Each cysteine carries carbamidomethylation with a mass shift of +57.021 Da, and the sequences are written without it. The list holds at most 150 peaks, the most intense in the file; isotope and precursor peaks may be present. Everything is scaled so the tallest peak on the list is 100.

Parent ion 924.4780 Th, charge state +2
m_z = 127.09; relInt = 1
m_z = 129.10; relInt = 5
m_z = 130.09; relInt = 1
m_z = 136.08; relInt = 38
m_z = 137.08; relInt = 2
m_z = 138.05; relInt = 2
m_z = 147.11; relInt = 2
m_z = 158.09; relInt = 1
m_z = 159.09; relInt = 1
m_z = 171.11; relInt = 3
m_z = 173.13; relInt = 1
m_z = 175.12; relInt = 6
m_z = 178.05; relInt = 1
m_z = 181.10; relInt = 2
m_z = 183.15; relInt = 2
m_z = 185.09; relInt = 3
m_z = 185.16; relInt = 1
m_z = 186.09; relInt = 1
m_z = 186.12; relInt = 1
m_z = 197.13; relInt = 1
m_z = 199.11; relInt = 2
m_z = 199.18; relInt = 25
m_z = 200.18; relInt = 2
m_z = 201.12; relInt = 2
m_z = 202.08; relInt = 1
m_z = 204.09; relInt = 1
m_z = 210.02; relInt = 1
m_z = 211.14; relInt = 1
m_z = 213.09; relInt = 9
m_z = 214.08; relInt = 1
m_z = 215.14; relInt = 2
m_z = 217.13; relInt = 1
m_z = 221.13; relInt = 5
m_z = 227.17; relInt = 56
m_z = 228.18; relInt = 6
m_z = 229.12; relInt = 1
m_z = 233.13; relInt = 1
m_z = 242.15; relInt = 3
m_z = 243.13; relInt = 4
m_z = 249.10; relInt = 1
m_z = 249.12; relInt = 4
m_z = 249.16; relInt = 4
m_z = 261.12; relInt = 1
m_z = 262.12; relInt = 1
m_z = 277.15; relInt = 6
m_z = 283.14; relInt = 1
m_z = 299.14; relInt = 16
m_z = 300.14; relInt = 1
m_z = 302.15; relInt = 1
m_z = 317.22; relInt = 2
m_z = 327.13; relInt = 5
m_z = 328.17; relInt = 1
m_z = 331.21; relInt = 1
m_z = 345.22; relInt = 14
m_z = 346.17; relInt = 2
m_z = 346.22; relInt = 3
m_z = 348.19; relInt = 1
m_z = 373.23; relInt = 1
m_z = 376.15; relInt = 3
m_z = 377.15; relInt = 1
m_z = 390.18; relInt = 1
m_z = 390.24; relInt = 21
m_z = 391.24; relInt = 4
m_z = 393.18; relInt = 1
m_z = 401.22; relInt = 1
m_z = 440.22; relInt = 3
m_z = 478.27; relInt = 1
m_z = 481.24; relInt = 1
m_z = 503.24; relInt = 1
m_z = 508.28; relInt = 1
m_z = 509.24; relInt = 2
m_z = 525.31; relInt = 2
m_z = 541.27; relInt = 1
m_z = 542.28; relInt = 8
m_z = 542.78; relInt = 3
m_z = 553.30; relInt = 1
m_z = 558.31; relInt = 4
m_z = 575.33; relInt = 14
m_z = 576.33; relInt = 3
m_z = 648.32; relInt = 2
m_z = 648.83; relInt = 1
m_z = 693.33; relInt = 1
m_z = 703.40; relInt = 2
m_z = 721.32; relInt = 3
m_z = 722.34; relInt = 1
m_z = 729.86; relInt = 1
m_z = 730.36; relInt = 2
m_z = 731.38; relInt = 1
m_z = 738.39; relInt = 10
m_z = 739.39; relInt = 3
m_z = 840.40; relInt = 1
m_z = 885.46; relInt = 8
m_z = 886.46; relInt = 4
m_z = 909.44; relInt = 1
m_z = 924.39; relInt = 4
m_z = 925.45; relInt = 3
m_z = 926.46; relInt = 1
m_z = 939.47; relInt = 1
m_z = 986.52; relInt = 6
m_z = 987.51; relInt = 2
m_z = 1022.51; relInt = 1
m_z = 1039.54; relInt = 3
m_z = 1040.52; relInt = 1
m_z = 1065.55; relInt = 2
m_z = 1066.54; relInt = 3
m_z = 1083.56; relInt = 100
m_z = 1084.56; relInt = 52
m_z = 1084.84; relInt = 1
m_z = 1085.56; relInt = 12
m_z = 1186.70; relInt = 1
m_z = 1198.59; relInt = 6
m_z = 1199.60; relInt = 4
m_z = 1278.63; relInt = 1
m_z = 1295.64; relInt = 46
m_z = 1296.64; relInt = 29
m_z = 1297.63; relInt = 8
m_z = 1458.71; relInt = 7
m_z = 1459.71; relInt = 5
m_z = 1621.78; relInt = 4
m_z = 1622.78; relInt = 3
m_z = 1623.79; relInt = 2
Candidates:
1) ILYYPDPTFYPFGVR [90%]
Modified residues: none | Formula: C93H126N18O22 | Precursor mass error: +6.5 ppm | Explained intensity: 85% | Bond coverage: 12 of 14 | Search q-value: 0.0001 | Source protein: Sema domain-containing protein (DPMN_017319, A0A9D4S779) | Protein's organism: Dreissena polymorpha | Measured neutral mass: 1846.941 Da | Order not fixed by the main ion series: G13-V14
Peak labels: immonium Y (136.08), immonium Y 13C (137.08), y(1)-NH3 (158.09), internal PT-CO (171.11), y(1) (175.12), internal PT-H2O (181.10), internal PD-CO (185.09), internal PT (199.11), a(2) (199.18), a(2) 13C (200.18), internal PD (213.09), internal TF-CO (221.13), b(2) (227.17), b(2) 13C (228.18), internal YP-CO (233.13), internal TF (249.12), internal LY-CO (249.16), internal YP (261.12), internal LY (277.15), internal YY-CO (299.14), internal YY-CO 13C (300.14), internal PFG (302.15), internal YY (327.13), internal PTF-H2O (328.17), y(3) (331.21), internal PTF (346.17), internal YPD (376.15), internal YPD 13C (377.15), b(3) (390.24), b(3) 13C (391.24), internal PFGV (401.22), internal LYY (440.22), y(4) (478.27), internal PTFY (509.24), a(4) (525.31), y(9)++ (542.28), y(9)++ 13C (542.78), b(4) (553.30), y(5)-NH3 (558.31), y(5) (575.33), y(5) 13C (576.33), y(11)++ (648.32), y(11)++ 13C (648.83), y(12)++ (729.86), y(6) (738.39), y(6) 13C (739.39), y(7) (885.46), y(8) (986.52), y(8) 13C (987.51), y(9)-H2O (1065.55), y(9)-NH3 (1066.54), y(9) (1083.56), y(9) 13C (1084.56), y(9) 13C2 (1085.56), y(10) (1198.59), y(10) 13C (1199.60), y(11)-NH3 (1278.63), y(11) (1295.64), y(11) 13C (1296.64), y(12) (1458.71), y(12) 13C (1459.71), y(13) (1621.78), y(13) 13C (1622.78), y(13) 13C2 (1623.79)

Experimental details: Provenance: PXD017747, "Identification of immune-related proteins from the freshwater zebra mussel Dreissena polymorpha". Sample organism: Dreissena polymorpha. The study looks for immune proteins of the zebra mussel Dreissena polymorpha by exposing pooled hemolymph ex vivo for 4 h to the protozoan Cryptosporidium parvum or to RNA poly I:C (a virus mimic), against unexposed controls. Hemocytes and plasma were analysed separately by label-free shotgun proteomics, with five replicates per condition and compartment. Proteolysis was carried out with trypsin. The experiment used Q Exactive HF as its mass spectrometer.